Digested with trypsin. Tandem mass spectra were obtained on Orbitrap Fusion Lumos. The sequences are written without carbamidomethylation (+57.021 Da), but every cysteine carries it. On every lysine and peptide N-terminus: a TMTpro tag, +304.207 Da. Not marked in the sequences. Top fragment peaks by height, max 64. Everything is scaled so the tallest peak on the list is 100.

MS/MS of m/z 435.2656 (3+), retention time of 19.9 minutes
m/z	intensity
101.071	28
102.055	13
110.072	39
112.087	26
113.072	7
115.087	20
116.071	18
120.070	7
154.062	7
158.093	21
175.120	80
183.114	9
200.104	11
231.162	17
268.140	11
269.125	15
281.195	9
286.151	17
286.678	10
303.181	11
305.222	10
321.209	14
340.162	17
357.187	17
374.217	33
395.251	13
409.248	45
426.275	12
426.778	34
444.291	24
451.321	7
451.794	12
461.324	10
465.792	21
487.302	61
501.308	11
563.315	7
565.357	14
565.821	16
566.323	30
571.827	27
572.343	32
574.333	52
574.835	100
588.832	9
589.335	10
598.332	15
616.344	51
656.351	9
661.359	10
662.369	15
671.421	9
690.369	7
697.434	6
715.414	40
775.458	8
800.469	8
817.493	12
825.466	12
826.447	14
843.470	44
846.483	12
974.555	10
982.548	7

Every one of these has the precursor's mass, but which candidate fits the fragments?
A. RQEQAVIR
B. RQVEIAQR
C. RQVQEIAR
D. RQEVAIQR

Result: B, RQVEIAQR.

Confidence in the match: near certain
Annotated peaks:
- imm Q, 101.071
- imm E, 102.055
- imm R-NH3, 112.087
- y1-NH3, 158.093
- y1, 175.120
- internal-AQ, 200.104
- b1 2+, 231.162
- y2-NH3, 286.151
- b2-NH3 2+, 286.678
- y2, 303.181
- y3-NH3, 357.187
- y3, 374.217
- b4 2+, 409.248
- b1, 461.324
- b5 2+, 465.792
- y4, 487.302
- b6 2+, 501.308
- b2-NH3, 572.343
- y5-H2O, 598.332
- y5, 616.344
- b3-NH3, 671.421
- y6, 715.414
- b4-NH3, 800.469
- b4, 817.493
- y7-H2O, 825.466
- y7-NH3, 826.447
- y7, 843.470